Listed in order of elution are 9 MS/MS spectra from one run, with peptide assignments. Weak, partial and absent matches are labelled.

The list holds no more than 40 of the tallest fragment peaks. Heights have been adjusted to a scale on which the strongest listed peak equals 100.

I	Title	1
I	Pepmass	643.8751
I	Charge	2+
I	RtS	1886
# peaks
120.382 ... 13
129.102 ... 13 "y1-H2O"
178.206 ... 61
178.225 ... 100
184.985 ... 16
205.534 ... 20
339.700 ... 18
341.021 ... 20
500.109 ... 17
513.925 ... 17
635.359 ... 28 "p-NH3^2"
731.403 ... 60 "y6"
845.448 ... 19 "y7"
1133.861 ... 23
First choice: KLTVNPGTK[GG]SK (confidence 0.55)
Observed mass: 1285.736 Da

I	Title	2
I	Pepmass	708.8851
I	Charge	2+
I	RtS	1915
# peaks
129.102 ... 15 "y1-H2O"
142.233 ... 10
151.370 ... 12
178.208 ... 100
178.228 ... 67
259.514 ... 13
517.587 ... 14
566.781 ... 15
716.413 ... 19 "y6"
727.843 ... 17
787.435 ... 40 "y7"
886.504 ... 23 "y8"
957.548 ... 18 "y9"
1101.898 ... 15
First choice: KAMEAVAAQGK[GG]AK (confidence 0.80) or KAMEAVAAQGKAK[GG] (confidence 0.10)
Same sequence; the site is what is uncertain.
Observed mass: 1415.756 Da

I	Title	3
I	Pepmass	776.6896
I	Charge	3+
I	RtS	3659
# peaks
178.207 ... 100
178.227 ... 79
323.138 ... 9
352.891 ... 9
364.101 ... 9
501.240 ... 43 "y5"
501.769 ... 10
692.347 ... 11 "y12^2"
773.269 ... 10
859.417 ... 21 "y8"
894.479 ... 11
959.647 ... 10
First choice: LPC[Carbamidomethyl]EMDAQGPK[GG]QMNIPGGDR (confidence 0.60)
Observed mass: 2327.047 Da

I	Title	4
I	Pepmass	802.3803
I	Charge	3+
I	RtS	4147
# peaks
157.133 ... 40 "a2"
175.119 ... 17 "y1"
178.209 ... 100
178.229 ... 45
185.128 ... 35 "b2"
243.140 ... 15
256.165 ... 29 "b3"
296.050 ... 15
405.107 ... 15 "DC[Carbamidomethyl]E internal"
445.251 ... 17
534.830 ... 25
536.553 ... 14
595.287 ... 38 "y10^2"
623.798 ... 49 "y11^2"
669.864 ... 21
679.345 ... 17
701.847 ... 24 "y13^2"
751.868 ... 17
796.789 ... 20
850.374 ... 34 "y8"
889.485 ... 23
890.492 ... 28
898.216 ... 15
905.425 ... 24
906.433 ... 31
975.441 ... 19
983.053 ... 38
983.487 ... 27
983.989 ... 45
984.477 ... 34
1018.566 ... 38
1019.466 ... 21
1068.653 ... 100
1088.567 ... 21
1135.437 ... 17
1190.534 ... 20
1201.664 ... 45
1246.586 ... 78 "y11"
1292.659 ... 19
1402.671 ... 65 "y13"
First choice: ALALDC[Carbamidomethyl]EMVGVGPK[GG]GEESMAAR (confidence 0.90)
Monoisotopic mass: 2404.1185 Da; Backbone bonds with an ion: 7 of 21; Taxon: Homo sapiens; Observed mass: 2404.119 Da

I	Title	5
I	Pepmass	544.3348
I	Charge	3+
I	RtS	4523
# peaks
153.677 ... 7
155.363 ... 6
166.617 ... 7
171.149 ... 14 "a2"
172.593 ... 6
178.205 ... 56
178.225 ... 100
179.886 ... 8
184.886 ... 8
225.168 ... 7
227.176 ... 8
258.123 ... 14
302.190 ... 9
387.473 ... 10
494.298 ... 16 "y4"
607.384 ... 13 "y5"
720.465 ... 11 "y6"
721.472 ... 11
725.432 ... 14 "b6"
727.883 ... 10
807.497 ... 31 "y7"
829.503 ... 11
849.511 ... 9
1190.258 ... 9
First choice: VVK[GG]VANVSLLALYK (confidence 0.90)
Monoisotopic mass: 1629.9818 Da; Backbone bonds with an ion: 5 of 13; Taxon: Homo sapiens; Observed mass: 1629.983 Da

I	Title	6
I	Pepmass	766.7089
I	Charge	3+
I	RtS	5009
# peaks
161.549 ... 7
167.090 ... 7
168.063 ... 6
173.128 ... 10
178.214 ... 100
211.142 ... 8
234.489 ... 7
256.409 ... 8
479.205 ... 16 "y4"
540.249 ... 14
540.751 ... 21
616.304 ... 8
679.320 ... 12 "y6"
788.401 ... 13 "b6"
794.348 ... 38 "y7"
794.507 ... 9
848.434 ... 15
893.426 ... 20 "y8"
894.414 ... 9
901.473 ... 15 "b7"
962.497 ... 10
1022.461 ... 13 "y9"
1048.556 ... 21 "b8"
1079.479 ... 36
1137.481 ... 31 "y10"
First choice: [Gln->pyro-Glu]-QHK[GG]PSIIFIDEVDSLC[Carbamidomethyl]GSR (confidence 0.99)
Monoisotopic mass: 2297.1110 Da; Backbone bonds with an ion: 9 of 18; Taxon: Homo sapiens; Observed mass: 2297.105 Da

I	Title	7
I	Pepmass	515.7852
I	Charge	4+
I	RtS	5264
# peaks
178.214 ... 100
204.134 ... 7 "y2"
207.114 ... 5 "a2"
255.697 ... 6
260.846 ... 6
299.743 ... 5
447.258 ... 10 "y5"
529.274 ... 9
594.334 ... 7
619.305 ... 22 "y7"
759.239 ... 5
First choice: AYDHLFK[GG]LLLIGDSGVGK (confidence 0.60)
Observed mass: 2059.112 Da

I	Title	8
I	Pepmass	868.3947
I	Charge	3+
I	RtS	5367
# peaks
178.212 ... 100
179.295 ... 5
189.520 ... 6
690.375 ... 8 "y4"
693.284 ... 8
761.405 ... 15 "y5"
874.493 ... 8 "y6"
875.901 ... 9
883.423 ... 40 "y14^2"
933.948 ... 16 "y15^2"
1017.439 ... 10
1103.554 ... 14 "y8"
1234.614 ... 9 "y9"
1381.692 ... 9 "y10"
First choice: FDSNC[Carbamidomethyl]ITPGTEFMDNLAK[GG]C[Carbamidomethyl]LR (confidence 0.90)
Monoisotopic mass: 2602.1614 Da; Backbone bonds with an ion: 8 of 20; Taxon: Homo sapiens; Observed mass: 2602.162 Da

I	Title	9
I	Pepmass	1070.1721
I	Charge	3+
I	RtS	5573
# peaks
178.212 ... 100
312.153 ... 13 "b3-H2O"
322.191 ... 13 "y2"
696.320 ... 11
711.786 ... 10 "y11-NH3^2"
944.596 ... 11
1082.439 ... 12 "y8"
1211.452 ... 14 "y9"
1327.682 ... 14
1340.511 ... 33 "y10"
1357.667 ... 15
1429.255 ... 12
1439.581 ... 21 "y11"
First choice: LSELAVEK[GG]AAELTATQVEEEEEEEDFR (confidence 0.60)
Observed mass: 3207.494 Da

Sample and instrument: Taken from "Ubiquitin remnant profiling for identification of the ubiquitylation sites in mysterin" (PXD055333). Material from Homo sapiens was analysed. The sample: strain: HEK293T; material: cells; genotype: mysterin RING finger mutant (H4014N) overexpression; extract: K-ε-GG ubiquitin remnant peptide enrichment. Enzyme: trypsin. Acquisition: HCD on Orbitrap Fusion Lumos.